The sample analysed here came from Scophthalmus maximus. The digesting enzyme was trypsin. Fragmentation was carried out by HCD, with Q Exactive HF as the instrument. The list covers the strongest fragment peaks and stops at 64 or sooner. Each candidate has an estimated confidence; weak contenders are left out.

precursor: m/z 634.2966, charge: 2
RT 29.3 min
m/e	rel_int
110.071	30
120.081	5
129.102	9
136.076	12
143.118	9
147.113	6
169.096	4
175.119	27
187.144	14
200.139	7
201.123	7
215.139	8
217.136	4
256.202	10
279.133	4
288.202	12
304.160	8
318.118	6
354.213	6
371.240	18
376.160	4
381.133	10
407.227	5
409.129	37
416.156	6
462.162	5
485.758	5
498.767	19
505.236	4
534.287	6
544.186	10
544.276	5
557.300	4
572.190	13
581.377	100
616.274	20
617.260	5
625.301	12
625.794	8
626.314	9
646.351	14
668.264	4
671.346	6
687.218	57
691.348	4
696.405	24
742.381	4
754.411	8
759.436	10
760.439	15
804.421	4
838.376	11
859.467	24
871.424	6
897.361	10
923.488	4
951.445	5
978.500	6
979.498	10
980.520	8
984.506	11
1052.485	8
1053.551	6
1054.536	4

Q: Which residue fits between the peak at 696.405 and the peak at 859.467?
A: Peak-to-peak difference 163.062; matches tyrosine (Y), residue mass 163.063.

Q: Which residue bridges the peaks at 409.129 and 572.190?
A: It works out to 163.061, which fits tyrosine (Y) (residue mass 163.063).

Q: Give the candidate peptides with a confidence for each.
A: [Gln->pyro-Glu]-QC[Carbamidomethyl]HYDPLPVR (99%)

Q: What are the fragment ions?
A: y1 +R (175.12), y3 +PV (371.24), y5 +PL (581.38), y6 +D (696.41), y7 +Y (859.47), y8^2 +H (498.77), b3 +[Gln->pyro-Glu]-QC[Carbamidomethyl]H (409.13), b4 +Y (572.19), b5 +D (687.22), b7 +PL (897.36), y3-17 (354.21), y8-17 (979.50), a3 (381.13), internal HYD (416.16), H immonium (110.07), Y immonium (136.08)

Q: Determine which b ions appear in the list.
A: b3, b4, b5 and b7.